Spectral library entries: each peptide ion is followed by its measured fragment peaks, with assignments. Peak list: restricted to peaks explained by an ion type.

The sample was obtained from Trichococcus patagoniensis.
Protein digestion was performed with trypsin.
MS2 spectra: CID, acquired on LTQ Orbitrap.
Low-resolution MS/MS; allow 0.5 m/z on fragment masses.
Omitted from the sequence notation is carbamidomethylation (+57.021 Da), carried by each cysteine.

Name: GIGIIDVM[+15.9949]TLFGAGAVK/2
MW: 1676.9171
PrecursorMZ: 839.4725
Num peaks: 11
425.9 10 a5
454.0 21 b5
649.2 21 y7
668.3 26 b7
762.2 11 y8
811.3 31 y16²⁺
993.3 9 y10-NH3
1011.2 12 b10-H2O
1224.3 100 y12
1337.3 71 y13
1361.4 39 b14
Certainty: 0.99

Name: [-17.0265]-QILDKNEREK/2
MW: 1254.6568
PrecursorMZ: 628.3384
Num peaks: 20
402.1 43 y6²⁺
432.3 10 y3
433.3 2 y3 iso1
459.8 10 y7²⁺
516.4 12 y8²⁺
555.2 23 b9²⁺
561.3 10 y4
564.3 64 b5-NH3 or y9-H2O²⁺
619.4 100 parent-H2O²⁺
657.3 8 y5-H2O
675.3 37 y5
695.2 3 b6
803.5 13 y6
804.5 2 y6 iso1
806.3 2 b7-H2O
824.3 5 b7
918.5 11 y7
980.3 4 b8
1109.4 7 b9
1127.5 10 y9-NH3
Certainty: 0.99

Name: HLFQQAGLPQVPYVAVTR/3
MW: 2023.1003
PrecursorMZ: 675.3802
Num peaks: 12
363.1 7 b6²⁺
403.3 12 y7²⁺
496.8 7 b9²⁺
565.3 62 y10²⁺
610.3 100 b11²⁺
658.6 24 b12²⁺
782.1 11 b7
805.3 56 y7
895.3 77 b8
1129.4 13 y10
1130.5 7 y10 iso1
1219.6 9 b11
Certainty: 0.99

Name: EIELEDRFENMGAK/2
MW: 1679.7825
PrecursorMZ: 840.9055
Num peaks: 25
275.1 3 y3
406.0 3 y4
476.8 3 y8²⁺
520.2 7 y5
596.1 2 b5-H2O
655.3 9 y11²⁺
719.8 5 y12²⁺
776.5 11 y13²⁺
796.2 4 y7
831.8 100 parent-H2O²⁺
832.5 22 parent-NH3²⁺
952.3 21 y8
953.5 3 y8 iso1
1032.2 2 b8
1067.4 5 y9
1143.4 2 b9-H2O
1144.4 5 b9-NH3
1161.5 14 b9
1162.4 4 b9 iso1
1196.3 3 y10
1257.3 4 b10-H2O
1275.4 5 b10
1388.4 2 b11-H2O
1406.3 8 b11
1534.5 13 b13
Certainty: 0.99

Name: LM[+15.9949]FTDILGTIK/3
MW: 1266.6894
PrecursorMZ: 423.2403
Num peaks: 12
266.2 16 y5²⁺
361.1 2 y3
380.2 2 y7²⁺
417.9 6 y4
454.1 5 b8²⁺
513.1 8 y5-H2O
531.2 40 y5
577.8 2 y10²⁺
623.9 54 b5
644.3 4 y6
736.9 100 b6
737.8 2 b6 iso1
Certainty: 0.99